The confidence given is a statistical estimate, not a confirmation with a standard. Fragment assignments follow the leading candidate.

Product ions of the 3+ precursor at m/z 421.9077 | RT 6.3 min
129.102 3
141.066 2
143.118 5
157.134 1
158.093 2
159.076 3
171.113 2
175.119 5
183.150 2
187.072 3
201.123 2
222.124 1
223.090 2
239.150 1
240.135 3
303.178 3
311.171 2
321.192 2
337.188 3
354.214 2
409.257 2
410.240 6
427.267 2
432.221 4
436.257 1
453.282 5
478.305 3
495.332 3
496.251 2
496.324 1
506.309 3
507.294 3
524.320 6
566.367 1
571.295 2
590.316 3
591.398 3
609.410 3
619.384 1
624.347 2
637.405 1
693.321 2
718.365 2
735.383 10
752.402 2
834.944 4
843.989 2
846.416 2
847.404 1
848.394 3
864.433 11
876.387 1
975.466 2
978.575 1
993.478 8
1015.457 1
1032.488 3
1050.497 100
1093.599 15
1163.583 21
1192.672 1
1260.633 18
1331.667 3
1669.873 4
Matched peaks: y1 +R at 175.12 | y4 +GYT at 496.25 | y5 +K at 624.35 | y6 +Q at 752.40 | y8 +LI at 978.58 | y9 +D at 1093.60 | y10 +V at 1192.67 | b2 +AV at 171.11 | y1-17 at 158.09 | y6-17 at 735.38 | a2 at 143.12
Ranked matches:
1) AVDLIQKGYTR | strong, 90%
Modified residues: none
Molecular formula: C56H94N16O17
Calculated mass: 1262.6983 Da
Bond coverage: 7 of 10
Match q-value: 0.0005
Probably co-isolated: QKVAPLGEEFREGAR (4+, m/z 422.48): y3 at 303.18 | b4 at 427.27 | y4 at 432.22 | b5 at 524.32 | b6 at 637.41 | y7 at 864.43 | y8 at 993.48 | y9 at 1050.50 | y10 at 1163.58 | y11 at 1260.63 | y12 at 1331.67

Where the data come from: For digestion, trypsin was used. Measured on Q Exactive.